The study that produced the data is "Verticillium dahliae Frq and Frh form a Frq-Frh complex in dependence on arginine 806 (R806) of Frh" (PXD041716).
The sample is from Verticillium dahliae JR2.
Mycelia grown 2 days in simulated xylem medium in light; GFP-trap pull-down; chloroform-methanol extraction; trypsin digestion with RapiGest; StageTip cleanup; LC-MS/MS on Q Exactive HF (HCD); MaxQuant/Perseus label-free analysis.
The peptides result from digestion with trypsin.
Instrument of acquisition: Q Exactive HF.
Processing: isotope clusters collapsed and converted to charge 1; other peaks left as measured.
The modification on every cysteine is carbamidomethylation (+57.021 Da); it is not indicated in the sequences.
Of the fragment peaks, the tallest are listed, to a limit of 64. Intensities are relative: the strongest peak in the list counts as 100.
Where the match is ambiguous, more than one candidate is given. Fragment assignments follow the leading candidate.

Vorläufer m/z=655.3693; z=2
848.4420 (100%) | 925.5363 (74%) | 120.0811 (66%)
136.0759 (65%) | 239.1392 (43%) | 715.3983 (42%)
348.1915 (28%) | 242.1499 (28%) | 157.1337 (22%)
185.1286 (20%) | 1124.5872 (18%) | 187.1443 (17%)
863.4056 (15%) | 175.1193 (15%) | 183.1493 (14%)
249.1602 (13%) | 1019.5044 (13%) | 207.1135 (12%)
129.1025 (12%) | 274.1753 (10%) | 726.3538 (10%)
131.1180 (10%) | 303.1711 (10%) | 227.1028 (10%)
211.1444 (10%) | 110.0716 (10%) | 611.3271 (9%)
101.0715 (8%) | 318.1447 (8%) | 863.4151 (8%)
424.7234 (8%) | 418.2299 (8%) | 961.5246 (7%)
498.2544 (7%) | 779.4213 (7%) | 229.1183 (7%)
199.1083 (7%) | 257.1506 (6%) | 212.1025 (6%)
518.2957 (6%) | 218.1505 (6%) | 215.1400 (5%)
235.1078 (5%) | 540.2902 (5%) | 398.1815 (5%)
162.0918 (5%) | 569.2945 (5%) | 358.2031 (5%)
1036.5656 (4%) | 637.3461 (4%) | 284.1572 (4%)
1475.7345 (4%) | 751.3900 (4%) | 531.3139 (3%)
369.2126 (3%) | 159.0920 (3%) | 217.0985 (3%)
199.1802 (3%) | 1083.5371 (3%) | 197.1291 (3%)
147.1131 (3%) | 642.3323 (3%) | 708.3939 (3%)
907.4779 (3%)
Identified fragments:
| m/z | ion |
|---|---|
| 147.1131 | y1 +K |
| 218.1505 | y2 +A |
| 418.2299 | y4 +AE |
| 531.3139 | y5 +L |
| 715.3983 | y7 +PS |
| 358.2031 | y7++ |
| 925.5363 | y9 +PL |
| 257.1506 | b2 +[+42.0106]-TL |
| 129.1025 | y1-H2O |
| 1036.5656 | y10-NH3 |
| 518.2957 | y10-H2O++ |
| 239.1392 | b2-H2O |
| 369.2126 | internal-PSLA |
| 498.2544 | internal-PSLAE |
| 569.2945 | internal-PSLAEA |
| 101.0715 | immonium Q |
Assignment: [+42.0106]-TLQPLPSLAEAK - confident, 99%
Mods: acetylation on the N-terminus | Monoisotopic mass: 1308.7289 Da | Explained intensity: 27% | Cleavages seen: 7 of 11 | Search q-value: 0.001 | Precursor neutral mass: 1308.724 Da